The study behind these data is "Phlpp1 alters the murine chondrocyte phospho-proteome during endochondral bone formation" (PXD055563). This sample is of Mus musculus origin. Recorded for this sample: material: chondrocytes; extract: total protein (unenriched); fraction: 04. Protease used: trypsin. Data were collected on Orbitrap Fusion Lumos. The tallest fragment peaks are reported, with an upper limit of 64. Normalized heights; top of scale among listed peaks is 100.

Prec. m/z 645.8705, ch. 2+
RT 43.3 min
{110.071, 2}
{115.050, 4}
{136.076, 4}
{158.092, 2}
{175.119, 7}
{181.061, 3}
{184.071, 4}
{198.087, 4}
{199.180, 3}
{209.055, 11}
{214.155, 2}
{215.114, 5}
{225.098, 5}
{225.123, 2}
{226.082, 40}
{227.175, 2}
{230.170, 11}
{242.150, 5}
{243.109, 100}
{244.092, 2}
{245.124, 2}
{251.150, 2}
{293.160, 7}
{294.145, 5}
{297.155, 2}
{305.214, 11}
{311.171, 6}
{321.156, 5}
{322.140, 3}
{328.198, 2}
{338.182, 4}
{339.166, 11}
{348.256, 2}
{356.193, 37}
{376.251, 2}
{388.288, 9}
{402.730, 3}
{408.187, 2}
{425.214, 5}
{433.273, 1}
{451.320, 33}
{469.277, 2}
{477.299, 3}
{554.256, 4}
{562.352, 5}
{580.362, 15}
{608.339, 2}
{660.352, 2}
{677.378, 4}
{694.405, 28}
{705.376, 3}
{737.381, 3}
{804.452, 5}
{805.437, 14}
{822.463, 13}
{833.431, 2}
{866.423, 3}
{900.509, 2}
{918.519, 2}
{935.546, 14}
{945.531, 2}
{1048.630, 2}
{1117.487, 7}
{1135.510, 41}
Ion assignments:
y1 +K(tmtpro): 451.320
y2 +E: 580.362
y3 +N: 694.405
y4 +Q: 822.463
y5 +L: 935.546
y6 +I: 1048.630
b2 +NQ: 243.109
b3 +I: 356.193
b4 +L: 469.277
y2-H2O: 562.352
y3-NH3: 677.378
y4-H2O: 804.452
y4-NH3: 805.437
y4-H2O^2: 402.730
y5-NH3: 918.519
b2-H2O: 225.098
b2-NH3: 226.082
b3-H2O: 338.182
b3-NH3: 339.166
a2: 215.114
a3: 328.198
IL-CO internal: 199.180
QI-CO internal: 214.155
IL internal: 227.175
QI internal: 242.150
NE internal: 244.092
tag ion: 305.214
Candidate sequences:
1) NQILQNEK(tmtpro) - 0.99
Elemental formula: C49[13C]7H96N14[15N]2O18 | Error: +0.0 ppm | Bonds covered: 6 of 7 | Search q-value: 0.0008 | Protein's organism: Mus musculus | Order taken from the database: N1-Q2